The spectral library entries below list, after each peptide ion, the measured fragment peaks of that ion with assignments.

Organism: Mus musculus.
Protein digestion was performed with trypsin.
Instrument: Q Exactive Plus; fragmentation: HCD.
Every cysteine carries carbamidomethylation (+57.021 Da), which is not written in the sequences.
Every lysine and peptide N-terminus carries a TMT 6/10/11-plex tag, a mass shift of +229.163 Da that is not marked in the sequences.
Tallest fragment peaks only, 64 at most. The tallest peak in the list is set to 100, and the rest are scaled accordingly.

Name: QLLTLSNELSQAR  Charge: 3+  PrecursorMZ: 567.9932
[101.071,10%] imm(Q)
[102.055,10%] imm(E)
[110.071,13%]
[120.081,20%]
[155.081,17%]
[158.092,12%] y1-NH3
[159.091,10%]
[175.118,44%] y1
[185.055,8%]
[187.143,17%] internal LT-CO
[197.128,11%] internal LT-H2O
[202.081,15%] internal SN
[215.138,11%] internal LT
[216.097,20%] internal SQ
[226.081,13%] internal NE-H2O
[229.129,11%] y2-NH3
[230.169,48%] whole tag
[244.092,11%] internal NE
[246.155,15%] y2
[248.180,15%]
[262.187,21%]
[263.191,22%]
[312.183,8%]
[314.097,10%]
[326.181,10%]
[326.683,12%]
[329.238,8%]
[330.233,10%] a1
[334.219,12%]
[343.224,19%]
[358.227,66%] b1
[361.698,8%]
[362.201,8%]
[374.213,13%] y3
[376.275,54%]
[376.764,13%]
[417.176,16%]
[443.280,17%]
[443.317,12%] a2
[461.245,79%] y4
[471.311,100%] b2
[475.343,53%]
[475.764,9%]
[489.359,9%]
[516.332,11%]
[526.319,10%]
[544.328,41%]
[574.329,62%] y5
[584.395,75%] b3
[597.313,9%]
[597.816,9%]
[629.418,8%]
[631.432,14%]
[641.412,11%]
[657.409,29%]
[667.432,58%] b4-H2O
[685.442,67%] b4
[703.371,19%] y6
[798.524,12%] b5
[817.413,25%] y7
[867.547,10%] b6-H2O
[885.559,8%] b6
[887.418,15%] y8-NH3
[904.444,27%] y8
Est. probability: 0.99

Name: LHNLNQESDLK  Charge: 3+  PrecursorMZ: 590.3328
[101.071,7%] imm(Q)
[102.055,3%] imm(E)
[110.071,17%] imm(H)
[132.076,5%]
[175.118,3%]
[176.159,4%]
[183.112,3%]
[188.159,3%]
[200.138,6%] internal NL-CO
[201.123,3%]
[209.055,3%]
[226.081,5%]
[226.662,21%]
[228.133,5%] internal NL
[230.169,49%] whole tag
[240.659,29%] b2(2+)
[241.081,4%]
[243.108,5%] internal NQ
[248.180,4%]
[249.172,3%]
[252.108,4%] internal HN
[258.107,3%] internal QE
[283.683,7%]
[297.680,100%] b3(2+)
[310.101,2%]
[315.258,12%] a1
[331.711,10%]
[340.225,22%]
[343.253,31%] b1
[354.222,20%] b4(2+)
[372.150,3%] internal NQE
[376.274,57%] y1
[380.219,6%]
[388.732,7%]
[397.245,5%]
[402.730,11%] b5-NH3(2+)
[411.243,25%] b5(2+)
[419.757,7%]
[452.316,10%] a2
[458.246,3%]
[465.756,4%] y6-H2O(2+)
[466.758,9%] b6-NH3(2+)
[475.272,11%] b6(2+)
[480.311,59%] b2
[489.357,58%] y2
[497.337,3%]
[508.769,3%]
[513.312,3%]
[517.283,3%]
[531.279,3%] b7-NH3(2+)
[566.358,6%] a3
[594.353,31%] b3
[604.384,17%] y3
[679.442,6%] a4
[691.415,36%] y4
[707.437,12%] b4
[802.446,5%] y5-H2O
[804.454,3%] b5-NH3
[820.457,14%] y5
[821.474,16%] b5
[931.488,5%] y6-NH3
[948.516,3%] y6
[949.525,3%] y6 isotope
[1062.560,3%] y7
Est. probability: 0.99

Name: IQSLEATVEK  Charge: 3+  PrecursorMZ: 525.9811
[102.055,16%] imm(E)
[110.071,4%]
[120.080,5%]
[136.075,4%]
[145.097,3%] internal AT-CO
[155.081,8%] internal AT-H2O
[155.117,4%]
[173.091,6%] internal AT
[173.128,23%] internal SL-CO
[175.118,2%]
[183.075,7%]
[183.112,5%] internal SL-H2O
[201.122,12%] internal SL
[226.154,4%]
[229.117,2%] internal VE
[230.169,37%] whole tag
[243.133,4%] internal LE
[244.156,4%] y2-H2O(2+)
[248.179,7%]
[266.112,7%]
[270.669,7%]
[279.183,2%]
[279.675,3%]
[284.123,4%]
[285.656,5%]
[287.190,2%]
[315.258,8%] a1
[327.211,4%]
[336.216,2%]
[337.185,3%]
[343.252,17%] b1
[358.263,3%] y1-H2O
[362.132,3%]
[374.136,2%]
[375.271,2%]
[376.274,59%] y1
[386.258,5%]
[394.228,6%]
[400.738,2%]
[441.604,2%]
[471.311,24%] b2
[487.305,12%] y2-H2O
[501.284,6%] y7-NH3(2+)
[504.311,3%]
[505.316,100%] y2
[513.310,3%]
[530.348,9%] a3
[540.332,19%] b3-H2O
[558.342,54%] b3
[570.306,49%]
[604.384,27%] y3
[643.431,10%] a4
[653.416,6%] b4-H2O
[671.425,38%] b4
[705.430,12%] y4
[758.456,3%] y5-H2O
[772.474,4%] a5
[776.467,5%] y5
[800.467,43%] b5
[871.503,13%] b6
[887.497,3%] y6-H2O
[928.523,2%]
[954.541,14%] b7-H2O
[972.554,4%] b7
Est. probability: 0.99

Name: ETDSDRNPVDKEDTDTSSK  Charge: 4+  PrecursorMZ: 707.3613
[101.072,8%]
[107.967,41%]
[110.072,44%]
[120.081,10%]
[136.076,13%]
[173.150,9%]
[175.119,18%]
[188.160,8%]
[210.087,36%]
[230.170,100%] whole tag
[238.082,32%]
[245.181,9%]
[246.156,10%]
[259.943,15%]
[263.192,11%]
[288.203,24%]
[338.883,14%]
[356.893,27%]
[359.213,17%] b1
[374.904,62%]
[376.276,21%] y1
[434.871,11%]
[438.842,80%]
[452.881,74%]
[453.230,8%]
[463.308,12%] y2
[467.228,24%] b6(2+)
[510.253,8%]
[523.819,24%]
[524.249,16%] b7(2+)
[526.355,10%]
[550.340,15%] y3
[560.279,16%]
[575.288,55%] b3
[651.387,43%] y4
[653.993,62%] b13(3+)
[659.346,12%]
[663.399,7%]
[679.822,53%] b10(2+)
[684.033,15%] y14(3+)
[696.610,11%]
[702.858,16%] prec-H2O(4+)
[703.109,11%] prec-NH3(4+)
[726.018,28%] b15(3+)
[734.898,36%] y9(2+)
[738.435,14%]
[751.384,24%] y16(3+)
[751.718,37%] y16(3+) isotope
[766.415,8%] y5
[777.345,26%] b5
[792.415,9%] y10(2+)
[795.369,9%]
[823.733,9%]
[867.462,38%] y6
[884.765,8%]
[890.102,15%]
[890.434,31%]
[890.975,11%]
[942.472,9%]
[947.492,9%] y13(2+)
[982.486,8%] y7
[1010.458,7%]
[1144.503,8%]
[1145.506,14%]
Est. probability: 0.99